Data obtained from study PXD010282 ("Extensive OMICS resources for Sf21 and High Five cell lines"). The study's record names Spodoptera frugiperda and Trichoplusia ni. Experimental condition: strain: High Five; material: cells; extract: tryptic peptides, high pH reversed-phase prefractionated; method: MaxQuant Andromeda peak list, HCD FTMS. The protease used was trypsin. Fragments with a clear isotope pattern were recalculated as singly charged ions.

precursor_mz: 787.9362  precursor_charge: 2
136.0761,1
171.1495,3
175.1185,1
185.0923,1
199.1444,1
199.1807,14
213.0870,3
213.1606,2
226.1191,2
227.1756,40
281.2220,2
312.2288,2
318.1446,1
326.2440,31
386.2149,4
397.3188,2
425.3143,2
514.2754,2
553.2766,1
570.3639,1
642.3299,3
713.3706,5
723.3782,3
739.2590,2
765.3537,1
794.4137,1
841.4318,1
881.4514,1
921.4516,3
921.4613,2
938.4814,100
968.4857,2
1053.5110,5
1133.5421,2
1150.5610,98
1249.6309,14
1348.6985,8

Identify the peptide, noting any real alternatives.
LIVVPDPQAQQPNR (prob. 99%)

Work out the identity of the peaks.
171.1495 int(VV-28), 175.1185 y1, 185.0923 int(PD-28), 199.1444 int(VV), 199.1807 a2, 213.0870 int(PD), 213.1606 int(IV), 226.1191 int(PQ), 227.1756 b2, 312.2288 int(IVV), 326.2440 b3, 386.2149 y3, 397.3188 a4, 425.3143 b4, 514.2754 y4, 553.2766 int(PQAQQ), 642.3299 y5, 713.3706 y6, 841.4318 y7, 921.4516 y8-17, 938.4814 y8, 1053.5110 y9, 1133.5421 y10-17, 1150.5610 y10, 1249.6309 y11, 1348.6985 y12

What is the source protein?
non-specific serine/threonine protein kinase (LOC118262253, A0A9R0DU80, Spodoptera frugiperda), residues 409 to 422 (not unique: other genes encoding it, 2).

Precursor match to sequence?
The calculated m/z comes out at 787.9361, for an error of +0.1 ppm.

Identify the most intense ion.
The signal at m/z 938.4814 corresponds to y8, namely the last 8 residues (PQAQQPNR), charge 1+.